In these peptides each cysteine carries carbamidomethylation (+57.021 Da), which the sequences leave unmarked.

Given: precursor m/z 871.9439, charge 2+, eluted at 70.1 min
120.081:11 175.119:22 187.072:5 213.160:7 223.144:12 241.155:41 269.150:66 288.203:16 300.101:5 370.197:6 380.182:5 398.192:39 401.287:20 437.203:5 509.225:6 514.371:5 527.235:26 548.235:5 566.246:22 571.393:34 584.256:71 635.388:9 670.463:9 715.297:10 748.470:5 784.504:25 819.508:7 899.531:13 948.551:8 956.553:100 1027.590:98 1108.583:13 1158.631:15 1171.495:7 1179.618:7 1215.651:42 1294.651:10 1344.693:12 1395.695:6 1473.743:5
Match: LSFTDACEAIFTLVR
Certainty: 90%
Modified residues: only the fixed ones
Mass error: +1.3 ppm
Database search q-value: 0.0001
From protein: Methionine--tRNA ligase (metG, Q55729)
Residues: 412-426
Precursor neutral mass: 1741.873 Da
Labelled peaks:
y1+: 175.119
y9+: 1108.583
imm F: 120.081
y11+: 1294.651
y5+: 635.388
y8+: 948.551
y7+: 819.508
y10+: 1179.618
y12+: 1395.695
y6+: 748.470

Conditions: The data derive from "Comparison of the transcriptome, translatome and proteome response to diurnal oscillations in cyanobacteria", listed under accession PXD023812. The sample originates from Synechocystis sp. PCC 6803 substr. GT-I. The enzyme used for digestion was trypsin. Note that the data were acquired on Q Exactive HF with HCD fragmentation.